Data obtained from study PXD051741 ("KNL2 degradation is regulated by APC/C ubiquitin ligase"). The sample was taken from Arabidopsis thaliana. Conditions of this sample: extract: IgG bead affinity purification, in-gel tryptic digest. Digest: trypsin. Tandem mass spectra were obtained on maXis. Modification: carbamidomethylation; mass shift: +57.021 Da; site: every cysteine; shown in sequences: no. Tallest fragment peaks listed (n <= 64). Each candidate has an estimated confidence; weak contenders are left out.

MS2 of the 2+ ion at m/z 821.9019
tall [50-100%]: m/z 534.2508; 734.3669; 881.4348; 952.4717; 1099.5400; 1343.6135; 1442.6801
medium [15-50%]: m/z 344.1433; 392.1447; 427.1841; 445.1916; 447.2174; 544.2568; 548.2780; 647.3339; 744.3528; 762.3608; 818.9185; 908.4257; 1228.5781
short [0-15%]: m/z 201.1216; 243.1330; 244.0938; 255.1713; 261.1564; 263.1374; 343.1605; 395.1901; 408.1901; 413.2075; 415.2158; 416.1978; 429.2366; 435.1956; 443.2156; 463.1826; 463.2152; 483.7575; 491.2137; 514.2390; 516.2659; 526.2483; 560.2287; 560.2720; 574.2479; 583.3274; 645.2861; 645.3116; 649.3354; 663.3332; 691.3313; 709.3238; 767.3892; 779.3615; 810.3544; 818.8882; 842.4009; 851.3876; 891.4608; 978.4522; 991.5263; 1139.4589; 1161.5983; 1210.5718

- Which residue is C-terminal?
  K (lysine).

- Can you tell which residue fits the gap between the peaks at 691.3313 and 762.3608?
  Peak-to-peak difference 71.0295; matches alanine (A), residue mass 71.0371.

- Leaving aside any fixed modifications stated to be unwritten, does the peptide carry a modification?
  Modifications to report: none.

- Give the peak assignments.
  y2 261.1564
y4 447.2174
y5 534.2508
y6 647.3339
y7 734.3669
y8 881.4348
y9 952.4717
y10 1099.5400
y11 1228.5781
y12 1343.6135
y13 1442.6801
b2 201.1216
b4 415.2158
b5 544.2568
b6 691.3313
b7 762.3608
y11-H2O 1210.5718
b5-H2O 526.2483
b7-H2O 744.3528
b9-H2O 978.4522
a5 516.2659
a6 663.3332
int(EN) 244.0938
int(VDE) 344.1433
int(DEF) 392.1447
int(VVDE) 443.2156
int(DEFA) 463.1826
int(VDEF) 491.2137

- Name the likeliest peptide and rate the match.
  TVVDEFAFSISGENK
How sure: secure

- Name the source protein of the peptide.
  Outer envelope protein 64, chloroplastic (OEP64, Q9LVH5), residues 111 to 125 (not unique: other genes encoding it, 3).